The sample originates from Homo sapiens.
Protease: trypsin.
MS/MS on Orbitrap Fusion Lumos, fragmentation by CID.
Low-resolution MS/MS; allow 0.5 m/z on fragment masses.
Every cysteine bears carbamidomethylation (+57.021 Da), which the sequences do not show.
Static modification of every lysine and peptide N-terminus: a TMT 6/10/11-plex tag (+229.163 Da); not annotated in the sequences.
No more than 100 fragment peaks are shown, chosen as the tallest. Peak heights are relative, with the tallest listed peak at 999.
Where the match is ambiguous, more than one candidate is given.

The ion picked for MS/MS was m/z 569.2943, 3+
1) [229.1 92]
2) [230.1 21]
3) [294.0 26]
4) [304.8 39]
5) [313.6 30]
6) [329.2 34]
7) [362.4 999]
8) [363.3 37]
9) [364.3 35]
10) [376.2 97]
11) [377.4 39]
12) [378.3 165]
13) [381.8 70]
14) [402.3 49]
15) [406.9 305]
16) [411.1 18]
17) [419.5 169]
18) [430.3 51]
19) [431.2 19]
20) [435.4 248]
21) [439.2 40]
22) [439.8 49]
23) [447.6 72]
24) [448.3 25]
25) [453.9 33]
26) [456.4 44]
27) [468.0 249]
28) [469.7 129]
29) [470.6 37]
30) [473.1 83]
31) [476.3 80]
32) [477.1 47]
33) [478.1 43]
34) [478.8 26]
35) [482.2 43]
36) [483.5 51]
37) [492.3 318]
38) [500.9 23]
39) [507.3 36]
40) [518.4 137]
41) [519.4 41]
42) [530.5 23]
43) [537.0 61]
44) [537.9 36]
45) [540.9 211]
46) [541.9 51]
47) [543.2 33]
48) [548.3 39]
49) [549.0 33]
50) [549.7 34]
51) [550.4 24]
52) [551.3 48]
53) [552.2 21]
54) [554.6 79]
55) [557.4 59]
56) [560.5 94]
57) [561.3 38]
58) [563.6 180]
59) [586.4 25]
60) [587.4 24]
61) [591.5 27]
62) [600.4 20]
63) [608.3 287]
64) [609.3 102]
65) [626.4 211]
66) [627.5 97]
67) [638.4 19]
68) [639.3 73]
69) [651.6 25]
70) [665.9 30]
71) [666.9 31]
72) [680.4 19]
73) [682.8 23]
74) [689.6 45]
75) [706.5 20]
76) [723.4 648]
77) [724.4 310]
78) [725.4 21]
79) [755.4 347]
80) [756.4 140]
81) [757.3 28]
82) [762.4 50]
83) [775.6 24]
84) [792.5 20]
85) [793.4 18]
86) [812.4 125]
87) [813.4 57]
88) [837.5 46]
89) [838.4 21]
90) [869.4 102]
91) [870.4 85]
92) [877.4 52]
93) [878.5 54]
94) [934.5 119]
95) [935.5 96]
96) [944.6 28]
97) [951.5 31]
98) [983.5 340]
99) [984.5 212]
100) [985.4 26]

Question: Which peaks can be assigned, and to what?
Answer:
* 329.2 = y3
* 430.3 = y4
* 626.4 = y6
* 723.4 = y7
* 362.4 = y7^2
* 837.5 = y8
* 419.5 = y8^2
* 951.5 = y10
* 476.3 = y10^2
* 608.3 = b3
* 755.4 = b4
* 378.3 = b4^2
* 812.4 = b5
* 406.9 = b5^2
* 869.4 = b6
* 435.4 = b6^2
* 983.5 = b7
* 492.3 = b7^2
* 934.5 = y10-17
* 540.9 = b8^2 or y11-18^2
* 563.6 = prec-18^3
* 431.2 = y4 M+1
* 627.5 = y6 M+1
* 724.4 = y7 M+1
* 756.4 = b4 M+1
* 813.4 = b5 M+1
* 838.4 = y8 M+1
* 984.5 = b7 M+1

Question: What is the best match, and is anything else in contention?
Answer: FCAFGGNPPVTGPR (99%)